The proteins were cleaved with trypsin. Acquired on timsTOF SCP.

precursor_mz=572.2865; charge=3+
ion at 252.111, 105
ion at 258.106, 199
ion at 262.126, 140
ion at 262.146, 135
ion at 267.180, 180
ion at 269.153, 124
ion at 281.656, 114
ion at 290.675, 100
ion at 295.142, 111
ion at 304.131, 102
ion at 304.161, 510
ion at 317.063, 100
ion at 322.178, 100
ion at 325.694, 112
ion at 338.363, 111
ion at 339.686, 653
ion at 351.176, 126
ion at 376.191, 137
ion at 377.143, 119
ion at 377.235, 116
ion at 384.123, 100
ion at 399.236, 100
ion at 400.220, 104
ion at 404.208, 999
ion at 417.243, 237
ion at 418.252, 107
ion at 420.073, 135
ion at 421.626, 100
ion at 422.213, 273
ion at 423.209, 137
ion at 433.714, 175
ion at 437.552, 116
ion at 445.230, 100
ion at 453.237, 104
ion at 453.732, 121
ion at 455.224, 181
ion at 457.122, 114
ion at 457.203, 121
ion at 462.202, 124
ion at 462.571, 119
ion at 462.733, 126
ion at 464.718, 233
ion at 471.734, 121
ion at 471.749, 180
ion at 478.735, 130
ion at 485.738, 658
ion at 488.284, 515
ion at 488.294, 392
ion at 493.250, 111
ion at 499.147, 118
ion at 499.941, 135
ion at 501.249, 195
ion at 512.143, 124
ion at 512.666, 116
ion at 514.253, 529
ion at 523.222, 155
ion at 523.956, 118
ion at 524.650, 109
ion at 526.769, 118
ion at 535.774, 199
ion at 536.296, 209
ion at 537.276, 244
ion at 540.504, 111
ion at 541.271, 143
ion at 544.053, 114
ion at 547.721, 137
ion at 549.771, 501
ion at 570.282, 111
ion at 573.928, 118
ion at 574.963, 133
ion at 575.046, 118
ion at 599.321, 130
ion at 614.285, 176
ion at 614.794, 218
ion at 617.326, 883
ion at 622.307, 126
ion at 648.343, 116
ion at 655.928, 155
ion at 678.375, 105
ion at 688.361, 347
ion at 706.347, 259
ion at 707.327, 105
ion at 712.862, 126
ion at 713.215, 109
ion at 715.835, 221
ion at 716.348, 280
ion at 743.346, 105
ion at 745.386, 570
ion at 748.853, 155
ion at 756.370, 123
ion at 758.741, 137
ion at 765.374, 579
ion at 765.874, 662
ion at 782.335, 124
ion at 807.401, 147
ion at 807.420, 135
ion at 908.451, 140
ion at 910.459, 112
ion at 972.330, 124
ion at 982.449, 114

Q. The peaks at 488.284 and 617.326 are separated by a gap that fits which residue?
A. They sit 129.042 apart, and that matches glutamate (E) (residue mass 129.043).

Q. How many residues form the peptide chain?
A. Length: 17 residues.

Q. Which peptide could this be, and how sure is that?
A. GKVGGHAAEYGAEALER (99%)

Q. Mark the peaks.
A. 304.161 -> y2, 417.243 -> y3, 488.284 -> y4, 617.326 -> y5, 688.361 -> y6, 745.386 -> y7, 908.451 -> y8, 715.835 -> y14(2+), 765.374 -> y15(2+), 399.236 -> b5, 536.296 -> b6, 678.375 -> b8, 339.686 -> b8(2+), 807.420 -> b9, 404.208 -> b9(2+), 485.738 -> b10(2+), 514.253 -> b11(2+), 549.771 -> b12(2+), 614.285 -> b13(2+), 706.347 -> b15(2+), 400.220 -> y3-NH3, 599.321 -> y5-H2O, 707.327 -> y14-NH3(2+), 756.370 -> y15-H2O(2+), 267.180 -> b3-H2O, 252.111 -> int(GGH), 351.176 -> int(VGGH), 765.874 -> y15(2+) isotope

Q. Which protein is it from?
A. Hemoglobin subunit alpha (HBA, P01966, Bos taurus), residues 16 to 32.

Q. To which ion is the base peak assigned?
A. The peak at m/z 404.208 is the ion b9(2+), which here means the first 9 residues (GKVGGHAAE), charge 2+.